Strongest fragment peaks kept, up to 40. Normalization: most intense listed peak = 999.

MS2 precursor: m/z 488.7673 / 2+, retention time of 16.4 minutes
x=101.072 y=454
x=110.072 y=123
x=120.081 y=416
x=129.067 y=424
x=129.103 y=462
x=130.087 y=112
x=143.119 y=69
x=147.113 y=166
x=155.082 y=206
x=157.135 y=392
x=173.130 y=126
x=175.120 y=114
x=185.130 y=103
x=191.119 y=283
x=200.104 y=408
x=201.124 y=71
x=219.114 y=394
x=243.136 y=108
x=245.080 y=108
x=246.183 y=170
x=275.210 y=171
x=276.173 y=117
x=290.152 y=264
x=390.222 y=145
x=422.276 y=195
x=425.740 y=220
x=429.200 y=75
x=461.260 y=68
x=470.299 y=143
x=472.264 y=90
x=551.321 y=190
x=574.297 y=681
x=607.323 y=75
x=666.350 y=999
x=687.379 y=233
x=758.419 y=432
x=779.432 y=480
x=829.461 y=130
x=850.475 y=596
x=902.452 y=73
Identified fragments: 120.081 -> Imm-F, 175.120 -> y1, 191.119 -> a2, 219.114 -> b2, 290.152 -> b3, 574.297 -> y6, 687.379 -> y7, 758.419 -> y8, 829.461 -> y9
Candidates, best first:
- FAAIGEAAAR | 0.99
Modifications: none | Chemical formula: C43H69N13O13 | Monoisotopic mass: 975.5138 Da | Mass error: +6.4 ppm | Share of listed intensity explained: 29% | Protein match: histidine kinase (C3Y92_16565, A0A4P6HND3) | Neutral mass: 975.520 Da | Order not shown by the fragments: G5-A9

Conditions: Experimental condition: material: cells; genotype: wild type; treatment: electron donor: ethanol; dose: 20 mM; medium: sulfate basal medium with cobalt and vitamin B12; time: mid-exponential phase. The peptides result from digestion with trypsin. The instrument in this experiment was Orbitrap Exploris 480; ions were fragmented by HCD.